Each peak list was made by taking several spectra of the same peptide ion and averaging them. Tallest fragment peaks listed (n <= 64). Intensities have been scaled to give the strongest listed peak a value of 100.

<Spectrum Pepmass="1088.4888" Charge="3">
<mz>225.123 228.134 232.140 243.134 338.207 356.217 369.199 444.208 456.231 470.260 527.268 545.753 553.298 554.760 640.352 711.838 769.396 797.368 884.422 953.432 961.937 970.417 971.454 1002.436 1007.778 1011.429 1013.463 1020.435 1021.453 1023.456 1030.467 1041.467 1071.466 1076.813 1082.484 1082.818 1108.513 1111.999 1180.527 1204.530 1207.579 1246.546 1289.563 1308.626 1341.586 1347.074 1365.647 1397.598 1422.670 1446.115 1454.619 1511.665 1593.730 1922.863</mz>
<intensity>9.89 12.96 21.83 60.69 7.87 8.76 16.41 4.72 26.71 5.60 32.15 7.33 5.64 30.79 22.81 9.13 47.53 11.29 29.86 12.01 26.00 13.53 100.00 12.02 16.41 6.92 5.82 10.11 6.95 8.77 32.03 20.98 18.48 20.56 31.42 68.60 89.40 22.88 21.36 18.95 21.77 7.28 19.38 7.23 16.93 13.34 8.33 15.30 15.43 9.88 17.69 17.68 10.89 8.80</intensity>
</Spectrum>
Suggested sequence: EILNTDSMHYHGSNAGNGGTVHSDEIASHGR
Estimated confidence: near certain
Competing matches: none
PTMs: none; Molecular formula: C133H203N45O50S; Monoisotopic mass: 3262.4446 Da; Bond coverage: 23 of 30; Protein match: 1,4-alpha-glucan branching enzyme GlgB (glgB, P07762); Position in protein: 677-707
Labelled peaks:
| m/z | ion |
|---|---|
| 232.14 | y2 |
| 369.20 | y3 |
| 456.23 | y4 |
| 527.27 | y5 |
| 640.35 | y6 |
| 769.40 | y7 |
| 884.42 | y8 |
| 971.45 | y9 |
| 1108.51 | y10 |
| 554.76 | y10^2 |
| 1207.58 | y11 |
| 1308.63 | y12 |
| 1365.65 | y13 |
| 1422.67 | y14 |
| 711.84 | y14^2 |
| 1593.73 | y16 |
| 797.37 | y16^2 |
| 1922.86 | y20 |
| 961.94 | y20^2 |
| 1030.47 | y21^2 |
| 1112.00 | y22^2 |
| 1180.53 | y23^2 |
| 1289.56 | y25^2 |
| 1347.07 | y26^2 |
| 1397.60 | y27^2 |
| 1454.62 | y28^2 |
| 1007.78 | y29^3 |
| 243.13 | b2 |
| 356.22 | b3 |
| 470.26 | b4 |
| 1041.47 | b9 |
| 1204.53 | b10 |
| 1341.59 | b11 |
| 545.75 | y10-H2O^2 |
| 1021.45 | y21-H2O^2 |
| 1446.12 | y28-NH3^2 |
| 225.12 | b2-H2O |
| 338.21 | b3-H2O |
| 553.30 | b5-H2O |
| 1023.46 | b9-H2O |
| 1020.44 | b20-NH3^2 |
| 1013.46 | a9 |
| 1082.48 | precursor-H2O^3 |
| 1082.82 | precursor-NH3^3 |
| 228.13 | internal-LN |
| 444.21 | internal-LNTD |

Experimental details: The sample analysed here came from Escherichia coli. Fragmentation = HCD.